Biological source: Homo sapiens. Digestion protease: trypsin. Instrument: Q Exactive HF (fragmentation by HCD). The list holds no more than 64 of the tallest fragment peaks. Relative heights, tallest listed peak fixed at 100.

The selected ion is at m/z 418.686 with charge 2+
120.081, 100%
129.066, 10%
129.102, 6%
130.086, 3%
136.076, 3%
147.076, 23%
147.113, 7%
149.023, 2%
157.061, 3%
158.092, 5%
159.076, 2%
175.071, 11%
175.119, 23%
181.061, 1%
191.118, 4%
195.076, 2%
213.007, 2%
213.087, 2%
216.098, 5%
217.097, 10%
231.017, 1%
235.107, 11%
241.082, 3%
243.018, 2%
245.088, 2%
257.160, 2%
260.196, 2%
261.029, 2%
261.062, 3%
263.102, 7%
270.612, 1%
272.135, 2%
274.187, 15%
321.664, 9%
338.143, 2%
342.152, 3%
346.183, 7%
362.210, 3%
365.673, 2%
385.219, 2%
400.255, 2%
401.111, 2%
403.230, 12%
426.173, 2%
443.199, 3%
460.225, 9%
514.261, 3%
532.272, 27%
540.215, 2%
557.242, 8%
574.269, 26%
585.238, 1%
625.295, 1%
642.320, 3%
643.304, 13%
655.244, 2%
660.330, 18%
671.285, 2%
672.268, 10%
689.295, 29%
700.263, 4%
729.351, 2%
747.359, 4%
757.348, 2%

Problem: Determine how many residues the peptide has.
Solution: Length: 7 residues.

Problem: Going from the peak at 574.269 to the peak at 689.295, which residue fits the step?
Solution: The spacing of 115.026 matches aspartate (D), whose residue mass is 115.027.

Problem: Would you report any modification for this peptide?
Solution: No, none to report.

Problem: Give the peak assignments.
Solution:
175.12,y1
346.18,y3
460.23,y4
574.27,y5
689.30,y6
263.10,b2
158.09,y1-NH3
272.14,y2-NH3
443.20,y4-NH3
557.24,y5-NH3
671.29,y6-H2O
672.27,y6-NH3
235.11,a2
120.08,F immonium

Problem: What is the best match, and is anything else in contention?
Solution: FDNNGNR (confidence 0.99)

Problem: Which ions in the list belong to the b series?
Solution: b2.